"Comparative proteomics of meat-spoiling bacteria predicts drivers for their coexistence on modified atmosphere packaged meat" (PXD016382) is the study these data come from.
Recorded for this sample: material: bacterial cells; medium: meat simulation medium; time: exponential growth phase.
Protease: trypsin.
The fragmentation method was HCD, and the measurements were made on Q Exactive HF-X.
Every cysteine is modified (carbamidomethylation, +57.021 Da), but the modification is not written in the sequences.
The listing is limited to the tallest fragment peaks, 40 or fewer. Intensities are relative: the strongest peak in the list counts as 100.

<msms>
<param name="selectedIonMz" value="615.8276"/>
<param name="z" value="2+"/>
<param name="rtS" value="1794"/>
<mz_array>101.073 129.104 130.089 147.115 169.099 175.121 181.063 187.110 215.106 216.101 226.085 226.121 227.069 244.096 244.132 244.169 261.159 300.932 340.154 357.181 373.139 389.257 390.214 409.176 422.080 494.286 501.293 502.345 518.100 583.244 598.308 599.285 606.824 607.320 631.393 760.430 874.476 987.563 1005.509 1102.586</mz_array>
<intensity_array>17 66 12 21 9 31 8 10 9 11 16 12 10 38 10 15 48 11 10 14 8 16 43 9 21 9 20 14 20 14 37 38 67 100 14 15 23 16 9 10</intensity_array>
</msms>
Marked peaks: y1 +K = 147.115, y2 +N = 261.159, y3 +K = 389.257, y4 +L = 502.345, y5 +E = 631.393, y6 +E = 760.430, y7 +N = 874.476, y8 +L = 987.563, y8²⁺ = 494.286, y9 +D = 1102.586, b2 +QD = 244.096, b3 +L = 357.181, y1-H2O = 129.104, y1-NH3 = 130.089, y2-NH3 = 244.132, b2-H2O = 226.085, b2-NH3 = 227.069, b3-NH3 = 340.154, b5-NH3 = 583.244, a1 = 101.073, a2 = 216.101, precursor-H2O²⁺ = 606.824, precursor-NH3²⁺ = 607.320, int. NEE = 373.139
Match: QDLNEELKNK (confidence 99%)
Modified residues: none
Theoretical neutral mass: 1229.6252 Da
Error: +12.6 ppm
Bond coverage: 9 of 9
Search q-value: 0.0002
Protein's organism: Carnobacterium maltaromaticum